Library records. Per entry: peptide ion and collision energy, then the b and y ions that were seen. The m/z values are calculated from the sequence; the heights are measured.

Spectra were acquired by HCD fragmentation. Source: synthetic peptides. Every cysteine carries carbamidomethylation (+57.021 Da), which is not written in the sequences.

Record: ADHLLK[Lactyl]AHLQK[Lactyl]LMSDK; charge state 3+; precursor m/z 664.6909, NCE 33
147.113 34 y_1+
187.071 6 b_2+
219.111 2 b_4++
262.140 26 y_2+
324.130 100 b_3+
349.172 39 y_3+
437.214 31 b_4+
479.759 20 b_8++
480.212 31 y_4+
517.781 4 y_8++
536.301 8 b_9++
550.298 28 b_5+
586.311 14 y_9++
593.296 17 y_5+
600.330 16 b_10++
621.829 14 y_10++
700.388 42 b_11++
721.887 39 y_11++
750.414 16 b_6+
756.930 16 b_12++
778.429 85 y_12++
793.412 20 y_6+
821.452 20 b_7+
822.451 9 b_13++
834.971 60 y_13++
903.501 8 y_14++
921.471 32 y_7+
923.480 5 b_15++
958.510 5 b_8+
1034.555 42 y_8+
1071.595 6 b_9+
1171.614 18 y_9+
1199.653 9 b_10+
1242.651 22 y_10+
1399.769 2 b_11+
1442.767 4 y_11+

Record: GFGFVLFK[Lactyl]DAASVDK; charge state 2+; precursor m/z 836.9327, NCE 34
147.113 17 y_1+
205.097 67 b_2+
262.119 80 b_3+
262.140 38 y_2+
361.208 11 y_3+
409.187 28 b_4+
448.240 50 y_4+
508.255 13 b_5+
519.277 29 y_5+
526.767 7 y_9++
590.314 47 y_6+
705.341 56 y_7+
905.457 69 y_8+
1052.526 100 y_9+
1165.610 98 y_10+
1264.678 43 y_11+
1468.768 14 y_13+

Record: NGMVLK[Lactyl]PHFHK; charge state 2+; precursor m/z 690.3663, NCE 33
147.113 12 y_1+
284.172 16 y_2+
303.112 12 b_3+
431.240 20 y_3+
433.238 5 y_6++
489.780 4 y_7++
539.314 5 y_8++
568.299 16 y_4+
633.345 2 y_10++
665.352 100 y_5+
865.468 33 y_6+
978.552 57 y_7+
1077.620 20 y_8+

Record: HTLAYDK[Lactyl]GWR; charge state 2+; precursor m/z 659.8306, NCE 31
175.119 100 y_1+
239.114 92 b_2+
351.166 2 b_6++
352.198 20 b_3+
361.198 2 y_2+
418.220 10 y_3+
423.235 10 b_4+
451.224 1 b_7++
586.298 1 b_5+
618.336 53 y_4+
701.325 6 b_6+
733.363 11 y_5+
896.426 15 y_6+
958.463 10 b_8+
967.463 56 y_7+
1080.547 69 y_8+
1144.542 1 b_9+
1181.595 50 y_9+

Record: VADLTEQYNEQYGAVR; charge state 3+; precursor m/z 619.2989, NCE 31
171.113 42 b_2+
175.119 51 y_1+
274.187 16 y_2+
283.158 8 y_5++
286.140 44 b_3+
345.224 20 y_3+
399.224 13 b_4+
402.246 98 y_4+
468.730 1 y_8++
500.271 12 b_5+
565.309 100 y_5+
614.291 1 y_10++
629.314 5 b_6+
678.813 1 y_11++
693.368 46 y_6+
729.336 2 y_12++
757.373 18 b_7+
822.410 32 y_7+
878.910 1 y_15++
920.436 9 b_8+
936.453 27 y_8+
1034.479 3 b_9+
1099.517 19 y_9+
1163.521 2 b_10+
1227.575 5 y_10+
1291.580 1 b_11+
1356.618 4 y_11+
1457.666 2 y_12+

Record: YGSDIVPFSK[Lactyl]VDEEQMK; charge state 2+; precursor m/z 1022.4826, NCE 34
147.113 3 y_1+
221.092 10 b_2+
278.153 3 y_2+
308.124 6 b_3+
406.212 2 y_3+
423.151 38 b_4+
535.254 7 y_4+
536.235 13 b_5+
583.274 1 y_9++
635.304 4 b_6+
664.297 13 y_5+
705.334 6 y_11++
754.869 2 y_12++
779.324 18 y_6+
878.392 12 y_7+
1078.509 8 y_8+
1165.541 15 y_9+
1312.609 8 y_10+
1409.662 100 y_11+
1508.730 12 y_12+
1509.711 7 b_13+
1621.814 1 y_13+

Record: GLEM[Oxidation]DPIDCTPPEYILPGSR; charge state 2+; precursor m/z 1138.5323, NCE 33
175.119 44 y_1+
416.225 83 y_4+
529.309 32 y_5+
562.218 12 b_5+
805.457 17 y_7+
1128.605 100 y_10+
1229.652 20 y_11+

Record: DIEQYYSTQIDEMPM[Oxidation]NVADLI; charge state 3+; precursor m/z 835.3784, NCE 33
132.102 41 y_1+
229.118 100 b_2+
245.186 23 y_2+
358.161 25 b_3+
486.219 33 b_4+
649.283 49 b_5+
812.346 24 b_6+
888.450 17 y_8+
1019.490 9 y_9+

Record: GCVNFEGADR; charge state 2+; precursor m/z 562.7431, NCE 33
175.119 45 y_1+
218.059 70 b_2+
290.146 4 y_2+
317.128 8 b_3+
361.183 4 y_3+
418.204 46 y_4+
431.171 3 b_4+
547.247 42 y_5+
694.315 48 y_6+
808.358 100 y_7+
907.427 63 y_8+

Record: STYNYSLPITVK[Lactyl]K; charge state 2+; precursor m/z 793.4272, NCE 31
147.113 58 y_1+
189.087 38 b_2+
347.229 70 y_2+
352.150 10 b_3+
379.245 19 y_6++
446.297 20 y_3+
466.193 25 b_4+
547.345 30 y_4+
629.257 19 b_5+
660.429 17 y_5+
716.289 2 b_6+
757.482 100 y_6+
829.373 4 b_7+
870.566 23 y_7+
957.598 29 y_8+
1039.510 2 b_9+
1120.661 31 y_9+
1234.704 10 y_10+
1397.767 1 y_11+
1498.815 1 y_12+

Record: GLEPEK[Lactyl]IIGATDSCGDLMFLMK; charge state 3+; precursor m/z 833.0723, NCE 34
147.113 82 y_1+
171.113 89 b_2+
278.153 58 y_2+
300.155 14 b_3+
391.237 43 y_3+
538.306 68 y_4+
669.346 43 y_5+
726.367 32 b_6+
782.430 28 y_6+
839.451 34 b_7+
897.457 31 y_7+
952.535 22 b_8+
954.479 100 y_8+
1080.594 17 b_10+

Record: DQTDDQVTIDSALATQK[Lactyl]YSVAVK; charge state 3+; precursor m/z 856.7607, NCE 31
147.113 62 y_1+
159.113 1 y_3++
244.093 100 b_2+
246.181 19 y_2+
317.218 60 y_3+
345.140 30 b_3+
416.287 22 y_4+
460.167 26 b_4+
497.782 6 y_8++
503.319 37 y_5+
548.306 4 y_9++
575.194 6 b_5+
640.366 1 y_11++
666.382 59 y_6+
703.253 12 b_6+
802.321 27 b_7+
866.498 41 y_7+
903.369 9 b_8+
951.950 5 b_17++
994.557 22 y_8+
997.544 1 y_18++
1016.453 5 b_9+
1095.604 41 y_9+
1131.480 4 b_10+
1166.642 48 y_10+
1211.585 6 b_22++
1279.726 7 y_11+
1289.549 7 b_12+
1350.763 5 y_12+
1402.633 1 b_13+
1437.795 3 y_13+
1473.670 4 b_14+
1552.822 2 y_14+
1574.718 1 b_15+
1766.953 1 y_16+

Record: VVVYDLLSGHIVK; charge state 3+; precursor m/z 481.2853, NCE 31
147.113 55 y_1+
199.144 100 b_2+
246.181 23 y_2+
277.176 10 y_5++
298.213 2 b_3+
359.265 3 y_3+
377.235 8 y_7++
433.777 11 y_8++
491.290 3 y_9++
496.324 19 y_4+
553.346 28 y_5+
572.822 11 y_10++
622.356 12 y_11++
640.378 93 y_6+
753.462 32 y_7+
866.546 12 y_8+
981.573 44 y_9+
1144.636 23 y_10+

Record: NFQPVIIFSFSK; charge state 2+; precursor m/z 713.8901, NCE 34
147.113 15 y_1+
234.145 16 y_2+
262.119 35 b_2+
381.213 13 y_3+
390.177 35 b_3+
421.245 11 y_7++
468.245 30 y_4+
615.314 38 y_5+
728.398 30 y_6+
841.482 21 y_7+
940.550 11 y_8+
1037.603 100 y_9+